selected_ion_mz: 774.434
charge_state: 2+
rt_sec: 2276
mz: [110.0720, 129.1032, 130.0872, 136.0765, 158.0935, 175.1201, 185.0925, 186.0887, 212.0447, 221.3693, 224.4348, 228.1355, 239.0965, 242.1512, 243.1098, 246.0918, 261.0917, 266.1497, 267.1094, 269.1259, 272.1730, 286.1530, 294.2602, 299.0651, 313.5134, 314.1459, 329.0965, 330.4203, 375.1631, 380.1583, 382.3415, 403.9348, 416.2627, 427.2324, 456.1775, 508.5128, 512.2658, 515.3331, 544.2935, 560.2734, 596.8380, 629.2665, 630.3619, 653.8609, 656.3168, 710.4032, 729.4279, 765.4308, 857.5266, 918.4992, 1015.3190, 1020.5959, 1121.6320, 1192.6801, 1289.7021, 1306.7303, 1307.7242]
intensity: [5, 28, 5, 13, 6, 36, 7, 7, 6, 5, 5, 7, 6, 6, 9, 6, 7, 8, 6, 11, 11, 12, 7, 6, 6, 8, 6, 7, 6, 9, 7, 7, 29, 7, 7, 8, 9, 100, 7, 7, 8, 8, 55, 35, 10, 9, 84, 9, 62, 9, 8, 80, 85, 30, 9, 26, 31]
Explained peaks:
175.1201 y_1 +R
416.2627 y_3 +IQ
515.3331 y_4 +V
630.3619 y_5 +D
729.4279 y_6 +V
857.5266 y_7 +K
1020.5959 y_8 +Y
1121.6320 y_9 +T
1192.6801 y_10 +A
596.8380 y_10^2+
1306.7303 y_11 +N
653.8609 y_11^2+
710.4032 y_12^2+ +I
242.1512 b_3 +GAI
427.2324 b_5 +NA
918.4992 b_9
158.0935 y_1-NH3
286.1530 y_2-NH3
1289.7021 y_11-NH3
765.4308 prec-H2O^2+
186.0887 int. NA
228.1355 int. IN
136.0765 imm Y
1307.7242 y_11 isotope
Top hit: GAINATYKVDVIQR (prob. 99%)
PTMs: none
Formula: C68H114N20O21
Intensity explained: 74%
Backbone bonds with an ion: 11 of 13
Species: Homo sapiens
Neutral mass: 1546.853 Da
Order not shown by the fragments: G1-A2, I12-Q13

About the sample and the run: The analysed material came from Homo sapiens. The fragmentation method was HCD.